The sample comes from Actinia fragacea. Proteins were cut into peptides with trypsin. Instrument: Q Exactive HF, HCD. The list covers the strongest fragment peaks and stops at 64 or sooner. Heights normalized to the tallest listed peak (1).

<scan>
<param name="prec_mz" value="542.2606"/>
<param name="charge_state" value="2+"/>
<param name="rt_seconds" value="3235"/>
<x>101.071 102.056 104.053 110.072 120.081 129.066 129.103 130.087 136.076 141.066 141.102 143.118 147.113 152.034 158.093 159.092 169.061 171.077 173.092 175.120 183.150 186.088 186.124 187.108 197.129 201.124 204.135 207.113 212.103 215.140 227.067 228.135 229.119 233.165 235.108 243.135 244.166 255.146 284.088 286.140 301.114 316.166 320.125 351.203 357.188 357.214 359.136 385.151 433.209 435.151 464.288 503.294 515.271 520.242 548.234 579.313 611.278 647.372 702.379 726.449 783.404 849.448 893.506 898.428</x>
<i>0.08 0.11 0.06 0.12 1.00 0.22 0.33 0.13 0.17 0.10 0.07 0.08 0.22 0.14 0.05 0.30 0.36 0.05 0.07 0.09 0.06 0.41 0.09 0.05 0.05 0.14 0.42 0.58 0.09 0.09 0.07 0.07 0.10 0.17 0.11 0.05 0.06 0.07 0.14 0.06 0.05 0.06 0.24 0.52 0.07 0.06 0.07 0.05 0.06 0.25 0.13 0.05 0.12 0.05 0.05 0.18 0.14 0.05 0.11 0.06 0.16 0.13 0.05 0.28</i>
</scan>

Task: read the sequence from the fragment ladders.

Precursor at m/z 542.2606 and 2+, hence neutral mass 1082.507 Da.

y series, read from the C-terminus, beginning at water plus a proton (19.018):
y1 147.113: +128.095 = K
y2 204.135: +57.022 = G
y3 351.203: +147.068 = F
y4 464.288: +113.085 = L/I
y5 579.313: +115.025 = D
y7 783.404: +204.091 = possibly F + G (order not shown)
y8 898.428: +115.024 = D
Taking the last y ion from MH+ leaves 185.09 = possibly A + N, or G + Q (order not shown)

The b series is read from the N-terminus and starts from a proton (1.007):
b2 186.088: +185.081 = possibly A + N, or G + Q (order not shown)
b3 301.114: +115.026 = D

Reading, N- to C-terminus: <185.081>D<204.091>DLFGK (unresolved stretches are given as masses). I and L are not distinguished.

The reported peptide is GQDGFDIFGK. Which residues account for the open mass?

- GQ: calculated 185.080, observed 185.081
- GF: calculated 204.090, observed 204.091
Total: 1082.503 Da calculated, 1082.507 Da from the precursor.

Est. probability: 0.99
Labelled peaks: immonium Q = 101.07, immonium F = 120.08, y1-18 = 129.10, y1-17 = 130.09, y1 = 147.11, a2 = 158.09, b2-17 = 169.06, b2 = 186.09, y2-18 = 186.12, y2-17 = 187.11, int DI-28 = 201.12, y2 = 204.14, int DI = 229.12, b3-17 = 284.09, b3 = 301.11, int DGF = 320.13, y3 = 351.20, int GFDI = 433.21, int DGFD = 435.15, y4 = 464.29, y5 = 579.31, y7 = 783.40, y8 = 898.43